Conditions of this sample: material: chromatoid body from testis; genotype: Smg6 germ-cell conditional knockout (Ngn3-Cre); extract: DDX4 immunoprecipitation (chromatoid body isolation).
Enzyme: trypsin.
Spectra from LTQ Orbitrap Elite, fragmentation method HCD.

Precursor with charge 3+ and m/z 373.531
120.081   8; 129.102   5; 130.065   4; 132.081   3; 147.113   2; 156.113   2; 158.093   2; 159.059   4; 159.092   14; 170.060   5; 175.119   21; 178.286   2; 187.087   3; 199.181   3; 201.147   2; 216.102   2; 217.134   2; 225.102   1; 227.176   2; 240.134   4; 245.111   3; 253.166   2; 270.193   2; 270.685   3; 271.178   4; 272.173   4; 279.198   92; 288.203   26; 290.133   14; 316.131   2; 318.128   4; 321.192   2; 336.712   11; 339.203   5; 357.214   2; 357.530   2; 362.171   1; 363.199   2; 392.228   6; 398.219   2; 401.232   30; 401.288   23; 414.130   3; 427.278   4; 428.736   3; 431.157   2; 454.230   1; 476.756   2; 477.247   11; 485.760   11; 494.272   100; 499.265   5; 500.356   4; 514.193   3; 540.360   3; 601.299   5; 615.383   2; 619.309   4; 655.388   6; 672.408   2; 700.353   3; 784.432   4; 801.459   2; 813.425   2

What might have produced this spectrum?
MWEDLRLR
Probability correct: 99%

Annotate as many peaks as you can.
494.27  y7^2+
279.20  y4^2+
401.23  y6^2+
288.20  y2
175.12  y1
290.13  a2
159.09  W immonium
336.71  y5^2+
485.76  y7-NH3^2+
392.23  y6-H2O^2+
655.39  y5-NH3
784.43  y6-NH3
427.28  y3-NH3
318.13  b2
271.18  y2-NH3
270.69  y4-NH3^2+
540.36  y4-NH3
158.09  y1-NH3
431.16  int WED
801.46  y6
270.19  y2-H2O
316.13  int WE

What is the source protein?
Testicular spindle-associated protein SHCBP1L (Shcbp1l, Q3TTP0), residues 338 to 345.

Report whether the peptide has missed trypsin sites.
Missed cleavages: 1; C-terminal to R6.

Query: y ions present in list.
y1, y2, y4, y5, y6 and y7.

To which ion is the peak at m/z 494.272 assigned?
m/z 494.272 is labelled y7^2+, which refers to the last 7 residues (WEDLRLR), charge 2+.